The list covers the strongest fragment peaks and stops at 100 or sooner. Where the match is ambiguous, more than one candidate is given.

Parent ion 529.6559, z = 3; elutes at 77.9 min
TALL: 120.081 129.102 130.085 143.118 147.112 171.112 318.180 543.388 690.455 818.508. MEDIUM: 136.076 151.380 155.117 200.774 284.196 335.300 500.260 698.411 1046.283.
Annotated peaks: 147.112 -> y1 +K | 543.388 -> y5 | 690.455 -> y6 +F | 818.508 -> y8 +GA | 171.112 -> b2 +AV | 129.102 -> y1-H2O | 130.085 -> y1-NH3 | 143.118 -> a2 | 284.196 -> GLL internal | 318.180 -> FGL internal | 120.081 -> F immonium
Shortlist: {"AVVKELEGAFGLLIK": "90%"}
Mods: none
Formula: C75H127N17O20
Theoretical neutral mass: 1585.9443 Da
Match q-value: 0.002
Source protein: glutamine--fructose-6-phosphate transaminase (isomerizing) (ASPBRDRAFT_208488, A0A1L9UGQ4)
Measured neutral mass: 1585.946 Da
Order not shown by the fragments: A1-V2, V3-E7, G8-A9, G11-I14

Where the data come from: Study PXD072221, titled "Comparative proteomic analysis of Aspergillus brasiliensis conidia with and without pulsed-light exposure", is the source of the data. The origin of the sample is Aspergillus brasiliensis CBS 101740. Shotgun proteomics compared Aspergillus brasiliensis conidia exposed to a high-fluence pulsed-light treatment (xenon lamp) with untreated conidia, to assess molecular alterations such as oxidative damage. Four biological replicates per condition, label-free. Experimental condition: strain: CBS 101740; material: conidia; treatment: pulsed light; dose: 1.24 J/cm2. Proteins were digested with trypsin. Tandem mass spectra were obtained on Q Exactive HF.